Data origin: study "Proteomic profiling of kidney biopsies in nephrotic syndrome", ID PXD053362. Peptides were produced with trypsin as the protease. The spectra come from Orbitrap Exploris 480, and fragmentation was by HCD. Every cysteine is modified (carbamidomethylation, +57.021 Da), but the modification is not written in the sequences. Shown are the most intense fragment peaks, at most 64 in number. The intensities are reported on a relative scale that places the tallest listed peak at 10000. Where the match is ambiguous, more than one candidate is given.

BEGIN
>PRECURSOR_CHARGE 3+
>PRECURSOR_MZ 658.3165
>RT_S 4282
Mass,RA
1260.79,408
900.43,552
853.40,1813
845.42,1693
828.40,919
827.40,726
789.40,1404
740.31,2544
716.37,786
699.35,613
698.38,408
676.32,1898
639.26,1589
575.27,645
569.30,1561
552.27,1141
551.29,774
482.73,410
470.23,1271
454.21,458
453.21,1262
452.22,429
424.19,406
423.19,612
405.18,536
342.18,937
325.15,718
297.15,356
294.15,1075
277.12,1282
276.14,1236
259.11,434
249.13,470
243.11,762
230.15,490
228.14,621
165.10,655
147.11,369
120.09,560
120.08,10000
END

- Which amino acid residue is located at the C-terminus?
  Lysine, i.e. K.

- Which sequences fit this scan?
  QNVQVFEFQLTSEEM[+15.9949]K
Reliability: almost certain, 99%
Other contenders: none in contention

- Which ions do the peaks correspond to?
  immonium F (120.08) | y1+ (147.11) | int VQ (228.14) | y2-CH4SO+ (230.15) | b2+ (243.11) | y2-H2O+ (276.14) | y2-NH3+ (277.12) | y2+ (294.15) | b3-NH3+ (325.15) | b3+ (342.18) | y3-H2O+ (405.18) | y3+ (423.19) | int FEF (424.19) | b4-H2O+ (452.22) | b4-NH3+ (453.21) | b4+ (470.23) | b5-H2O+ (551.29) | b5-NH3+ (552.27) | b5+ (569.30) | y5+ (639.26) | y6-CH4SO+ (676.32) | b6-NH3+ (699.35) | b6+ (716.37) | y6+ (740.31) | y7-CH4SO+ (789.40) | b7-H2O+ (827.40) | b7+ (845.42) | y7+ (853.40)

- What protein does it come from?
  Aldo-keto reductase family 1 member C1 (AKR1C1, Q04828), residues 279 to 294 (other genes whose proteins hold it: 1).

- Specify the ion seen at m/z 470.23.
  The signal at m/z 470.23 is annotated b4+: the first 4 residues (QNVQ), charge 1+.

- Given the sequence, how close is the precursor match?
  Calculation gives m/z 658.3155, hence an error of +1.5 ppm.

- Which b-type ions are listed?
  b2, b3, b4, b5, b6 and b7.